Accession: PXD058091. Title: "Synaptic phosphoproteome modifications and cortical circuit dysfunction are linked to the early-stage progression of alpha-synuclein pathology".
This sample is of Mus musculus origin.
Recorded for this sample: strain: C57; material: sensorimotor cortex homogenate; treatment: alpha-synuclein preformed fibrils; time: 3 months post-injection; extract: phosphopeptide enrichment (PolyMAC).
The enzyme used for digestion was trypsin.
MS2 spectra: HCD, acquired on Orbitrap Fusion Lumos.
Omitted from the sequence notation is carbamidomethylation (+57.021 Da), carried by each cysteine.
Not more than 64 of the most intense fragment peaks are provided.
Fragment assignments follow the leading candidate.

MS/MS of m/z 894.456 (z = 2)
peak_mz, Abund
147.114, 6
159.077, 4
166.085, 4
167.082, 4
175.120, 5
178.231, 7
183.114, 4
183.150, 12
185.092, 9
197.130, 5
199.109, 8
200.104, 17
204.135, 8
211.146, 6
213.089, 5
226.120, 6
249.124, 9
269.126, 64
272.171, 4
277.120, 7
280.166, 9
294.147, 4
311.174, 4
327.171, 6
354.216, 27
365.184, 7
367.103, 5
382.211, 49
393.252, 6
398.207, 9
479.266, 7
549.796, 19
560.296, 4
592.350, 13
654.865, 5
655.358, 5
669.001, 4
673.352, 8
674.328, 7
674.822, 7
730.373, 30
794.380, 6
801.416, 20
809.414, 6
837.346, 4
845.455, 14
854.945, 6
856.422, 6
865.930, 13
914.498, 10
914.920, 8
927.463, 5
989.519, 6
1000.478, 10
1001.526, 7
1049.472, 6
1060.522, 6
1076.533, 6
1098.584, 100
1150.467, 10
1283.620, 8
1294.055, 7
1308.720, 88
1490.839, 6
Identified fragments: y12 = 1098.58, y14 = 1308.72, b3-H3PO4 = 269.13, b4-H3PO4 = 382.21, y8 = 730.37, y9 = 801.42, y12²⁺ = 549.80, b2 = 200.10, b6-H3PO4 = 592.35, int. LP-CO = 183.15, y10 = 914.50, int. PS = 185.09, y2 = 204.14, y7 = 673.35, y11 = 1001.53, b5-H3PO4 = 479.27, int. LP = 211.15, y16-H3PO4 = 1490.84, y1 = 147.11, int. AGP = 226.12, b3 = 367.10, y14²⁺ = 654.87, int. PD = 213.09, int. PS-H2O = 167.08, int. AS = 159.08
Sequence: AQS(+79.97)LPLPSLAGPDASVGK - 0.99
Mods: phosphorylation on S3 | Elemental formula: C75H127N20O28P | Intensity explained: 64% | Species: Mus musculus | Measured neutral mass: 1786.897 Da | Order taken from the database: A1-Q2, P5-L6, P12-V16